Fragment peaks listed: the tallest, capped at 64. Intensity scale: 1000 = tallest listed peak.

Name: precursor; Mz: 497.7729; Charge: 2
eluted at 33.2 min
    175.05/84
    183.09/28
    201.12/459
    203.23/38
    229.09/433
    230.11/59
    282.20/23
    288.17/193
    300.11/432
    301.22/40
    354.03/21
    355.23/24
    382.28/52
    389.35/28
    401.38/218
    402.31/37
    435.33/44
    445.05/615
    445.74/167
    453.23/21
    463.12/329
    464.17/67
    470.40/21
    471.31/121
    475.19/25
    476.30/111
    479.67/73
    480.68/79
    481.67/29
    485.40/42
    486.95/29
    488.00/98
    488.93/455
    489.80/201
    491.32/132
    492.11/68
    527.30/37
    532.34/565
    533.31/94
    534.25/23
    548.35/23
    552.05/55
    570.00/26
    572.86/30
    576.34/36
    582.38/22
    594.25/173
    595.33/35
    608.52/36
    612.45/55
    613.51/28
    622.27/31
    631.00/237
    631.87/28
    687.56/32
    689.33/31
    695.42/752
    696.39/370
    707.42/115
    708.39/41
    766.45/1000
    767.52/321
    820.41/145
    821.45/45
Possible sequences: {"DLAYMILR": "very strong, 99%"}
Mods: none | Mass error: -0.5 ppm | Backbone bonds with an ion: 6 of 7 | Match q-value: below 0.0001 | Protein match: Acetolactate synthase (B2M23_11520, A0A6N3FA18) | Organism: Eubacterium limosum | Measured neutral mass: 993.531 Da
Peaks accounted for:
    175.05/84 (y1)
    183.09/28 (unknown)
    201.12/459 (a2)
    203.23/38 (unknown)
    229.09/433 (b2)
    230.11/59 (unknown)
    282.20/23 (b3-H2O)
    288.17/193 (y2)
    300.11/432 (b3)
    301.22/40 (unknown)
    354.03/21 (unknown)
    355.23/24 (unknown)
    382.28/52 (unknown)
    389.35/28 (unknown)
    401.38/218 (y3)
    402.31/37 (y3+i)
    435.33/44 (unknown)
    445.05/615 (unknown)
    445.74/167 (unknown)
    453.23/21 (unknown)
    463.12/329 (b4)
    464.17/67 (b4+i)
    470.40/21 (unknown)
    471.31/121 (unknown)
    475.19/25 (unknown)
    476.30/111 (unknown)
    479.67/73 (unknown)
    480.68/79 (unknown)
    481.67/29 (unknown)
    485.40/42 (unknown)
    486.95/29 (unknown)
    488.00/98 (unknown)
    488.93/455 (parent-H2O²⁺)
    489.80/201 (unknown)
    491.32/132 (unknown)
    492.11/68 (unknown)
    527.30/37 (unknown)
    532.34/565 (y4)
    533.31/94 (y4+i)
    534.25/23 (unknown)
    548.35/23 (unknown)
    552.05/55 (unknown)
    570.00/26 (unknown)
    572.86/30 (unknown)
    576.34/36 (unknown)
    582.38/22 (unknown)
    594.25/173 (b5)
    595.33/35 (b5+i)
    608.52/36 (unknown)
    612.45/55 (unknown)
    613.51/28 (unknown)
    622.27/31 (unknown)
    631.00/237 (unknown)
    631.87/28 (unknown)
    687.56/32 (unknown)
    689.33/31 (b6-H2O)
    695.42/752 (y5)
    696.39/370 (y5+i)
    707.42/115 (b6)
    708.39/41 (b6+i)
    766.45/1000 (y6)
    767.52/321 (y6+i)
    820.41/145 (b7)
    821.45/45 (b7+i)

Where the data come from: The biological source of the sample is Eubacterium limosum. Sample conditions: strain: ATCC 8486; material: cells; medium: defined medium with 50 mM proline betaine; treatment: growth substrate proline betaine. The proteins had been digested by trypsin. The spectra were recorded on Orbitrap Fusion. Low-resolution MS/MS; allow 0.5 m/z on fragment masses.